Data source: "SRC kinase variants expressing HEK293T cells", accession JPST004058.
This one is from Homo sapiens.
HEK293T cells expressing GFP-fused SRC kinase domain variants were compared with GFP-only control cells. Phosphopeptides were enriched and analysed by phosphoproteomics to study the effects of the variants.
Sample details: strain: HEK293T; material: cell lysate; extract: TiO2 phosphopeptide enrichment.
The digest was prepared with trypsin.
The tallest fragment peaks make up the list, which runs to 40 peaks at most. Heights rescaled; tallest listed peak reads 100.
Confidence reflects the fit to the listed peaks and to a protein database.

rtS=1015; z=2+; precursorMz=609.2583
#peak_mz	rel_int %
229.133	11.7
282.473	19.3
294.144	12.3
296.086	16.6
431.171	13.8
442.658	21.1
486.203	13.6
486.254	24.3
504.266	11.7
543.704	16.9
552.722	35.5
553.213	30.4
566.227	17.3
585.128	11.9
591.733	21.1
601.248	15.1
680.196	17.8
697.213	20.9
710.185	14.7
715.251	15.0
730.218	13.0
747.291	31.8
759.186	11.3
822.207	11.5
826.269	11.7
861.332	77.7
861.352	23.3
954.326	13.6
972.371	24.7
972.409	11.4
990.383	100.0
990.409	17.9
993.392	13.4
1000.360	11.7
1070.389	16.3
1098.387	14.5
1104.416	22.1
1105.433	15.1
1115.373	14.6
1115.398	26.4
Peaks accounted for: 431.171 = y6++, 486.254 = y4-H2O, 504.266 = y4, 543.704 = y8-H2O++, 552.722 = y8++, 697.213 = b5-NH3, 747.291 = y5, 826.269 = b6-NH3, 861.332 = y6, 954.326 = b7-H2O, 972.371 = y7-H2O, 990.383 = y7, 1104.416 = y8
Putative IDs:
1. LNENY(ph)EEVK (secure)
PTMs: phosphorylation on Y5 | Error: +0.6 ppm | Share of listed intensity explained: 48% | Bond coverage: 5 of 8 | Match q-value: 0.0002 | From protein: Centromere-associated protein E (CENPE, Q02224) | Protein positions: 1188-1196 | Protein's organism: Homo sapiens | Precursor neutral mass: 1216.502 Da | Order not shown by the fragments: E6-K9